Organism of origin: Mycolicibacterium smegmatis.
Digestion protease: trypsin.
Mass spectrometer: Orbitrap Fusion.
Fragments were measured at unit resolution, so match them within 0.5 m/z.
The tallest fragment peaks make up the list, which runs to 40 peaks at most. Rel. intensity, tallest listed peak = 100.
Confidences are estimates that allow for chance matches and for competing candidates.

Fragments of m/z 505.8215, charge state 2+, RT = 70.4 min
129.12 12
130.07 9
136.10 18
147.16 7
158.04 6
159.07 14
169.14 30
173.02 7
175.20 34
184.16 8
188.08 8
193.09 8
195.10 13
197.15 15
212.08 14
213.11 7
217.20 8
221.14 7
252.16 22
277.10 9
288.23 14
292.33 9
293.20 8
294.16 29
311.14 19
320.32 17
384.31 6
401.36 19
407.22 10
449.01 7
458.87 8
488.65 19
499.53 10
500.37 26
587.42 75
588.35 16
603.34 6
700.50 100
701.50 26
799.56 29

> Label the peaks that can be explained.
y(1): 175.20
y(2): 288.23
y(3): 401.36
y(4): 500.37
y(5): 587.42
y(6): 700.50
y(7): 799.56
y(8)^2: 449.01
b(2): 212.08
b(3): 311.14
y(1)-NH3: 158.04
y(3)-NH3: 384.31
b(2)-NH3: 195.10
b(3)-NH3: 294.16
b(4)-NH3: 407.22
a(2): 184.16
y(5)+i: 588.35
y(6)+i: 701.50

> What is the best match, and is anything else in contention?
NPVLSVLIR - firm

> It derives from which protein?
3-carboxy-cis,cis-muconate cycloisomerase (MSMEI_2541, I7G8W1), residues 276 to 284.

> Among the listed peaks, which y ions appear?
y1, y2, y3, y4, y5, y6, y7 and y8.

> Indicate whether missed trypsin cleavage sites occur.
Zero.

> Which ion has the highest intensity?
m/z 700.50: y(6), the last 6 residues (LSVLIR), charge 1+.